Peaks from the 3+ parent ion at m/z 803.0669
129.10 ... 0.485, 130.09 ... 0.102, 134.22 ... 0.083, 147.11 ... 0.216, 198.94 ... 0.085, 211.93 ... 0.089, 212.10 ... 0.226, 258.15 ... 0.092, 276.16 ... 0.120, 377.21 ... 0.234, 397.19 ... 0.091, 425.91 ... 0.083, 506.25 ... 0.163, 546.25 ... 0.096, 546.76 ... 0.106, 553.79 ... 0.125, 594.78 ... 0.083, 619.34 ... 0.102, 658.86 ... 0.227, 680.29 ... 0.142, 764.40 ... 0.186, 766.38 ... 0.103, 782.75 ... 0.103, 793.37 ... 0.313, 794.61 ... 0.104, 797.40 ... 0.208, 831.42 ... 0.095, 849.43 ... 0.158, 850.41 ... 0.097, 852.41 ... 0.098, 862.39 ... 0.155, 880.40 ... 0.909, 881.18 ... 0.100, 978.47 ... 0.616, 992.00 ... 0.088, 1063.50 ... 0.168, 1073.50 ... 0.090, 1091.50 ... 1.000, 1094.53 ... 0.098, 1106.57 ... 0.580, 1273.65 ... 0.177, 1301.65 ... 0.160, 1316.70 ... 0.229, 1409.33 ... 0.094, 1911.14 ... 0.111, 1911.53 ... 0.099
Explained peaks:
ion	m/z
y1-H2O	129.10
y1-NH3	130.09
y1	147.11
internal PN	212.10
y2-H2O	258.15
y2	276.16
y3	377.21
b6^2+	397.19
y4	506.25
b9^2+	546.25
b9^2+ isotope	546.76
y9^2+	553.79
b10^2+	594.78
y5	619.34
y11^2+	658.86
b5	680.29
y13^2+	764.40
b6	793.37
precursor-NH3^3+	797.40
y7-H2O	831.42
y7	849.43
a7	852.41
b7-H2O	862.39
b7	880.40
y8	978.47
a9	1063.50
b9-H2O	1073.50
b9	1091.50
y9	1106.57
a11	1273.65
b11	1301.65
y11	1316.70
Match: ERAC(cam)YLSPNPLKEETLETEK, secure, 99%
Modifications: carbamidomethylation on C4; Monoisotopic mass: 2406.1737 Da; Mass error: +2.2 ppm; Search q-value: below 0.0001; Protein match: Beta-centractin (LOC113492327, A0A7E5VBD2); Order taken from the database: E1-Y5, P8-N9, E14-T15

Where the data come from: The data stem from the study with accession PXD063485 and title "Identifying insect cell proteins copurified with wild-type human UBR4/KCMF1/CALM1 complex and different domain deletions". The sample was prepared from Trichoplusia ni. Sample details: strain: High Five cells; material: purified recombinant human UBR4/KCMF1/CALM1 complex with copurified insect proteins; extract: HisTrap affinity and size-exclusion purification. The proteins had been digested by trypsin. The instrument was Orbitrap Exploris 480, and the fragmentation method was HCD.